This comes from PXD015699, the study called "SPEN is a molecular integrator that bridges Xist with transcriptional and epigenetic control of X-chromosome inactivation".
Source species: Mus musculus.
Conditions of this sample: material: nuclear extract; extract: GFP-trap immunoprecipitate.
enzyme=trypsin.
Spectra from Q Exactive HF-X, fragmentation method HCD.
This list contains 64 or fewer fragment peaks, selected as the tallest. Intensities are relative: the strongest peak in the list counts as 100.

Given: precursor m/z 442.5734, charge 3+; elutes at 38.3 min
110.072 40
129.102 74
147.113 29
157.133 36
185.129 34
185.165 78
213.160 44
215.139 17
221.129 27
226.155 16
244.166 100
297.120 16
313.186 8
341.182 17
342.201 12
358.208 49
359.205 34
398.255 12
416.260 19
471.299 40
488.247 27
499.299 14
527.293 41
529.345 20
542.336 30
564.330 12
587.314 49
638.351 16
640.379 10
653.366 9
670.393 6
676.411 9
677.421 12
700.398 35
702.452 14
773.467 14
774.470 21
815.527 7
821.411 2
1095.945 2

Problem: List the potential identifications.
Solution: VLEEANQAINPK
Certainty: very high, 99%

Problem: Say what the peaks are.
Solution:
- y1, 147.11
- y2, 244.17
- y3, 358.21
- y4, 471.30
- y5, 542.34
- y6, 670.39
- b2, 213.16
- b3, 342.20
- y1-H2O, 129.10
- y2-H2O, 226.16
- y3-NH3, 341.18
- y6-NH3, 653.37
- a2, 185.17
- int QAI, 313.19
Another precursor seems to contribute: HGQKVPFLAVAR/3 at m/z 441.59, with y4 416.26, y5 529.35, y6 676.41, y7 773.47